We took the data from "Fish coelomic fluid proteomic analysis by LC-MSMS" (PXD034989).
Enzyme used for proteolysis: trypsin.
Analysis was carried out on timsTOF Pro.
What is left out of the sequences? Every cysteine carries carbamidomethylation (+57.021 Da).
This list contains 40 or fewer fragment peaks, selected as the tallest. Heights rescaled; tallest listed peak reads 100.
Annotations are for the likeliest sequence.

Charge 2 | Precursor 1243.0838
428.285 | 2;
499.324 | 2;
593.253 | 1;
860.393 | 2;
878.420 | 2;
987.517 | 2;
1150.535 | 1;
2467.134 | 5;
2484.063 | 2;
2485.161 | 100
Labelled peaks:
mz,ion
428.29,y4
499.32,y5 +A
987.52,y9
593.25,b5
878.42,b8 +SVV
1150.54,b11 +SNA
2485.16,parent
Candidates:
#1 YDNSLSVVSNASCTTNCLAPLAK (0.90)
PTMs: only the fixed ones | Theoretical neutral mass: 2484.1625 Da | Matched intensity: 93% | Bond coverage: 6 of 22 | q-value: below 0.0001 | Source protein: Glyceraldehyde-3-phosphate dehydrogenase (gapdh, A0A6P6R2Y3) | Residues: 138-160 | Neutral mass: 2484.153 Da | Order not shown by the fragments: Y1-L5, S6-V8, S9-A11, S12-T14, T15-L18, P20-K23